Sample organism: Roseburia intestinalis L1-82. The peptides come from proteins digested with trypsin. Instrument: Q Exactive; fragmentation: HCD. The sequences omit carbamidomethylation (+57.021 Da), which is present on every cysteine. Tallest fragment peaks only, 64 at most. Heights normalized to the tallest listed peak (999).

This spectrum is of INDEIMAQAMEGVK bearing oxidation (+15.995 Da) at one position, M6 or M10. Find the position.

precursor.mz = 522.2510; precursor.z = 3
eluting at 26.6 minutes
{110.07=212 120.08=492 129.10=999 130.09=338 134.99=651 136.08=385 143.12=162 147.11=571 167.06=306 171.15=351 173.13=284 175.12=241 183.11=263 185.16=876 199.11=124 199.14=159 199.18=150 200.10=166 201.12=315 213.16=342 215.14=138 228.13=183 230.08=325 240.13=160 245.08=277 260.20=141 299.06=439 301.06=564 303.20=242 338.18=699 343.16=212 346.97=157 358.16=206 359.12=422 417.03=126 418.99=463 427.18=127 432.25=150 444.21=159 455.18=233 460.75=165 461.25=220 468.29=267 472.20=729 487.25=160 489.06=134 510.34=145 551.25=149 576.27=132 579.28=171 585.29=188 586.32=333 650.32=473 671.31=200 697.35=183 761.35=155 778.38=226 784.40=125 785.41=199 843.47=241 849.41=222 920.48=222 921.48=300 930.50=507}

Localization to M10 is in line with y6 at 650.32, y7 at 778.38 and y8 at 849.41; localization to M6 is not. M10 carries the modification: INDEIMAQAM(ox)EGVK.

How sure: 99%
Assignments:
129.10: y1-H2O
472.20: b4
147.11: y1
650.32: y6
359.12: int NDE
130.09: y1-NH3
586.32: y6-CH4SO
303.20: y3
455.18: b4-NH3
778.38: y7
849.41: y8
343.16: b3
358.16: int DEI
785.41: y8-CH4SO
585.29: b5
228.13: b2
579.28: y5
444.21: a4
761.35: y7-NH3
432.25: y4
Likely interfering peptide: ISAFDHILK, 2+, precursor 522.30. Ions: b2 201.12, y2 260.20, y4 510.34, b6 671.31, b7 784.40, y7 843.47, y8 930.50